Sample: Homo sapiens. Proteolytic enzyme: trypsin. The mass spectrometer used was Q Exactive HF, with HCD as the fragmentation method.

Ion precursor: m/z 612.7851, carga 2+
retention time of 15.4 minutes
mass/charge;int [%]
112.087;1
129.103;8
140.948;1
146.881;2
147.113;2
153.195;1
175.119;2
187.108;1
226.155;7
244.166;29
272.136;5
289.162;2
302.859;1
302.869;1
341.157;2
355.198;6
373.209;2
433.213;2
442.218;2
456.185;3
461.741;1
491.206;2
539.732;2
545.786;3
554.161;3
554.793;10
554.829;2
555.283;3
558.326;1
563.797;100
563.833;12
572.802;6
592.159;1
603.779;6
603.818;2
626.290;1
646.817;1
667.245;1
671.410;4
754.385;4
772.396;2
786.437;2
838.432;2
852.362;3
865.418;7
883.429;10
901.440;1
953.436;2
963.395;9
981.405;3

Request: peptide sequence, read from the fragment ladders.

Charge 2+ and m/z 612.7851 put the neutral mass of the precursor at 1223.556 Da.

Here is the y series, read from the C-terminus and starting from water plus a proton (19.018):
y1 147.113: +128.095 = K
y2 244.166: +97.053 = P
y3 373.209: +129.043 = E
y5 558.326: +185.117 = maybe G + K; order not shown
y6 671.410: +113.084 = L/I
y7 786.437: +115.027 = D
y8 953.436: +166.999 = S(+79.97)
The gap from the last y ion to the whole peptide (MH+) is 271.13, which corresponds to maybe D + R; order not shown

b series, N-terminal end first, starting from the mass of a proton (1.007):
b2 272.136: +271.129 = maybe D + R; order not shown
b? 554.161: +282.025 = residues not identified by this step
b? 667.245: +113.084 = L/I
b? 852.362: +185.117 = maybe G + K; order not shown
b? 981.405: +129.043 = E
From the last b ion up to MH+ less water: 225.15 = maybe K + P; order not shown

Putting the steps together: [271.129]S(ph)DL[185.117]EPK. This is not a full sequence. Leu and Ile weigh the same, so both are written L.

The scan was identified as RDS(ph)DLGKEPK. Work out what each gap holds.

Gap 271.129 -> RD (271.128)
Gap 185.117 -> GK (185.116)
The whole peptide comes to 1223.555 Da, against 1223.556 measured.

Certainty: confident
Annotation: 563.797 = parent-H3PO4^2+; 244.166 = y2; 883.429 = b8-H3PO4; 963.395 = b8-H2O; 129.103 = y1-H2O; 226.155 = y2-H2O; 603.779 = parent-H2O^2+; 355.198 = y3-H2O; 272.136 = b2; 671.410 = y6; 754.385 = b7-H3PO4; 852.362 = b7; 554.161 = b4; 981.405 = b8; 456.185 = b4-H3PO4; 147.113 = y1; 539.732 = b9^2+; 491.206 = b8^2+; 373.209 = y3; 442.218 = b8-H3PO4^2+; 953.436 = y8; 786.437 = y7; 341.157 = b3-H3PO4; 667.245 = b5; 558.326 = y5; 626.290 = b6-H3PO4; 112.087 = immonium R-NH3